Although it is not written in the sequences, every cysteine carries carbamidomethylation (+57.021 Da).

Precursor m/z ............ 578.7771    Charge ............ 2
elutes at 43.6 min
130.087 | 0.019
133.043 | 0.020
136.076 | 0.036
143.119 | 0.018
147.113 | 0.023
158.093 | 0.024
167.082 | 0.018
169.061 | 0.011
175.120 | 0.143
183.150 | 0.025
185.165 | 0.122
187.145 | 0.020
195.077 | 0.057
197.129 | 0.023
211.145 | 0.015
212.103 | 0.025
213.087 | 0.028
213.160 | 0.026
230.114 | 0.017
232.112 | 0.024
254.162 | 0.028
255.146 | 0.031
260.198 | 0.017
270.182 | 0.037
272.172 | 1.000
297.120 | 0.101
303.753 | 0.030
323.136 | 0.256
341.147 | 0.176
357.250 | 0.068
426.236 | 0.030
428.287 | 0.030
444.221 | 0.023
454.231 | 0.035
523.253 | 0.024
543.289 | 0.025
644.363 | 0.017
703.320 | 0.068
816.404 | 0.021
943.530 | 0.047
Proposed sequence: [Gln->pyro-Glu]-QTQICVGDPR [confident]
Mods: cyclisation to pyroglutamate on the N-terminus; Formula: C47H77N15O17S; Bond coverage: 7 of 9; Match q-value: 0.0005; Protein's organism: Equus caballus; Residues whose order the peaks leave open: Q1-T2, G7-D8
Explained peaks:
imm(C(cam))	133.04
y1-NH3+	158.09
y1+	175.12
b2-H2O+	195.08
int(TQ-H2O)	212.10
b2+	213.09
int(TQ)	230.11
y2-H2O+	254.16
y2-NH3+	255.15
y2+	272.17
b3-H2O+	323.14
b3+	341.15
a4+	426.24
y4+	444.22
b4+	454.23
y5+	543.29
y6+	703.32
y7+	816.40

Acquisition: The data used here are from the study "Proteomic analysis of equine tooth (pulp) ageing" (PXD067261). Source species: Equus caballus. The sample: material: dental pulp of cheek tooth; extract: guanidine hydrochloride extract. Proteins were subjected to digestion with trypsin. The mass spectrometer used for acquisition was Q Exactive HF.